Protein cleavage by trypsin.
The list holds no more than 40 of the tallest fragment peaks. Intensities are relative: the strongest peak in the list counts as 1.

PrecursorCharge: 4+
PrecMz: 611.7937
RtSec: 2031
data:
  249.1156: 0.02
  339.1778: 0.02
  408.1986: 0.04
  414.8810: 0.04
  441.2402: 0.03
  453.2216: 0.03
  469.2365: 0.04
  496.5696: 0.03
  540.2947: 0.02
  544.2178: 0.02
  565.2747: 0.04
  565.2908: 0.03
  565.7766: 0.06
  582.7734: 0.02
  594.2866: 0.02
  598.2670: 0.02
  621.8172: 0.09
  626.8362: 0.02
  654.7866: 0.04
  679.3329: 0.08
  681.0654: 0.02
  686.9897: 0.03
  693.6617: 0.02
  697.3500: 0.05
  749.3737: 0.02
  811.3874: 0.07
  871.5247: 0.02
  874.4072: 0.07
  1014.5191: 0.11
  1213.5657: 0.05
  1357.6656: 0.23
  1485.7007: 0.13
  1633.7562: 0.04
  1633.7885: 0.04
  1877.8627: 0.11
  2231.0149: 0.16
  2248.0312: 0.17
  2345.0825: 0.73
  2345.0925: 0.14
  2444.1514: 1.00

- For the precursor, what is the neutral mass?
  2443.146 Da [(m/z − 1.00728) × 4].

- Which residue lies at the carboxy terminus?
  R (arginine).

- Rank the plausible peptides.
  VPGNTVENFEDIDKAPEERER
Assignment confidence: confident

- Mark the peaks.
  y6++ 408.1986, y10+++ 414.8810, a5 441.2402, y11+++ 453.2216, b5 469.2365, y9++ 565.2908, y10++ 621.8172, y11++ 679.3329, b7 697.3500, b8 811.3874, y14++ 874.4072, y8 1014.5191, y11 1357.6656, y13 1633.7885, y19-NH3 2231.0149, y19 2248.0312, y20 2345.0925, parent 2444.1514